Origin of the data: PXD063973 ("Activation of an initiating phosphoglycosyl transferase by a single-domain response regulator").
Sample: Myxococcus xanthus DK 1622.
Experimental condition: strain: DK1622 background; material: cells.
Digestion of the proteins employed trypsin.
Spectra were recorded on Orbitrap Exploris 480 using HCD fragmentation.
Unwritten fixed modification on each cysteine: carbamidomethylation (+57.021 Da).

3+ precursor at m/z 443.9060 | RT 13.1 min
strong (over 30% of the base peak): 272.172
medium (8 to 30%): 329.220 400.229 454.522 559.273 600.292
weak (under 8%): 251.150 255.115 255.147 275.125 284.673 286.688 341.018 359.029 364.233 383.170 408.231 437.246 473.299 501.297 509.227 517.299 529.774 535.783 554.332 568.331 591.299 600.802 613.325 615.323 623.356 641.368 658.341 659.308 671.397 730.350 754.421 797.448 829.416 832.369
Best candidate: LLHHVAGSQDPR, confident
PTMs: none
Monoisotopic mass: 1328.6949 Da
Error: +0.9 ppm
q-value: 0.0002
Taxon: Myxococcus xanthus
Observed mass: 1328.696 Da
Annotated peaks: 272.172: y2, 659.308: y6, 730.350: y7, 829.416: y8, 364.233: b3, 501.297: b4, 251.150: b4++, 671.397: b6, 408.231: b8++, 529.774: b10++, 255.147: y2-NH3, 600.292: y11-NH3++, 797.448: b8-H2O, 473.299: a4, 275.125: HH internal